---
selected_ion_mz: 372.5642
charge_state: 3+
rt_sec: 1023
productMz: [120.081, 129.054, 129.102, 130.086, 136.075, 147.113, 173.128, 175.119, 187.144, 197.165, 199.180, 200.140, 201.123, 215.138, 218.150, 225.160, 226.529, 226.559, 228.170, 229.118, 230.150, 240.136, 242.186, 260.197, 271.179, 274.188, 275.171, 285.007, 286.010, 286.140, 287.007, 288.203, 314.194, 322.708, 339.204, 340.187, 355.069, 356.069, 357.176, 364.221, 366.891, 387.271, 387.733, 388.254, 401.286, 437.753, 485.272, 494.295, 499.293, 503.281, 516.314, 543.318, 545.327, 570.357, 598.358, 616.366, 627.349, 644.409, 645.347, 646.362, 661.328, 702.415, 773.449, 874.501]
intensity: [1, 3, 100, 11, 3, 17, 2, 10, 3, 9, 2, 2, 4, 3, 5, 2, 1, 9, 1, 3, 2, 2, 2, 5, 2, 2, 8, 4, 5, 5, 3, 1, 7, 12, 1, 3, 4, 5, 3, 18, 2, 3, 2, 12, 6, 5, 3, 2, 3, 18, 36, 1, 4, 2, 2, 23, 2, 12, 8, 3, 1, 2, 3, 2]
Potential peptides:
- KLTKEELVR (0.98)
Precursor mass error: -0.2 ppm; Explained intensity: 16%; Bonds covered: 7 of 8; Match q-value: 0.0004; Species: Fervidobacterium changbaicum; Neutral mass: 1114.671 Da; Residues whose order the peaks leave open: K4-E5
Fragment matches: 175.119 (y1+) | 274.188 (y2+) | 387.271 (y3+) | 516.314 (y4+) | 773.449 (y6+) | 874.501 (y7+) | 437.753 (y7++) | 494.295 (y8++) | 242.186 (b2+) | 627.349 (y5-H2O+) | 225.160 (b2-NH3+) | 366.891 (prec-NH3+++)

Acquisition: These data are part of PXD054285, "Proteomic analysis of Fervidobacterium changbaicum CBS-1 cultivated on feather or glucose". The sample was taken from Fervidobacterium changbaicum. The sample: strain: CBS-1; genome: CP026721. The protein sample was treated with trypsin for digestion. Data acquired on Orbitrap Exploris 480.